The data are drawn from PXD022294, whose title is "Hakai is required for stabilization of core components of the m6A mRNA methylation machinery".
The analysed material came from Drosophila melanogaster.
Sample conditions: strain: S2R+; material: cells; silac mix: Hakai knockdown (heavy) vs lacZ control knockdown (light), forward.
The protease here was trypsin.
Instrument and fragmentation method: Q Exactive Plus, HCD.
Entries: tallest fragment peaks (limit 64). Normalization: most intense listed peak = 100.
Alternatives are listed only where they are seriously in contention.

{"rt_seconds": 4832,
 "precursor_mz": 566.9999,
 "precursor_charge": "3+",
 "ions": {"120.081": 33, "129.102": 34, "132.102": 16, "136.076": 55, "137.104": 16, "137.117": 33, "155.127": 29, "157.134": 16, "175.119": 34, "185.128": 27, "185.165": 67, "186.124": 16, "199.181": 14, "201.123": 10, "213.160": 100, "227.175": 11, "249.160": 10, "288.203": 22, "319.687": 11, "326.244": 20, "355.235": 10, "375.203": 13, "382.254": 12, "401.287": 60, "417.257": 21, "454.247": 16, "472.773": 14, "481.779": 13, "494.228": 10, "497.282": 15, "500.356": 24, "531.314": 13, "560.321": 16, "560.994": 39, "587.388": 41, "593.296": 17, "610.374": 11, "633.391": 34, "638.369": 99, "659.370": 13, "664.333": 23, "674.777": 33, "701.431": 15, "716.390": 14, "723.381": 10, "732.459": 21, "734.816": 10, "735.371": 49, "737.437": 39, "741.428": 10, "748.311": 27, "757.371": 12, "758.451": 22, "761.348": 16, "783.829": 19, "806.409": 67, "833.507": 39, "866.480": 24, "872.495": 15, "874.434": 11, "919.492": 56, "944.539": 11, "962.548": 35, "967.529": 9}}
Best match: R[Label:13C(6)15N(4)]GVMLAVETVK[Label:13C(6)15N(2)]DNLK[Label:13C(6)15N(2)] (prob. 99%)
PTMs: a heavy SILAC label on R1, a heavy SILAC label on K11 and a heavy SILAC label on K15
Formula: C54[13C]18H129N13[15N]8O22S
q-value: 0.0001
Observed mass: 1697.978 Da
Annotation: {"y1 +K[Label:13C(6)15N(2)]": 155.127, "y3 +NL": 382.254, "y4 +D": 497.282, "y5 +K[Label:13C(6)15N(2)]": 633.391, "y6 +V": 732.459, "y7 +T": 833.507, "y7^2+": 417.257, "y8 +E": 962.548, "y8^2+": 481.779, "y9^2+ +V": 531.314, "b4": 454.247, "b6 +LA": 638.369, "b6^2+": 319.687, "b7 +V": 737.437, "b8 +E": 866.480, "b9 +T": 967.529, "b12^2+ +VK[Label:13C(6)15N(2)]D": 659.370, "b13^2+ +N": 716.390, "y1-H2O": 137.117, "y8-H2O": 944.539, "y8-H2O^2+": 472.773, "a6": 610.374, "precursor-H2O^3+": 560.994}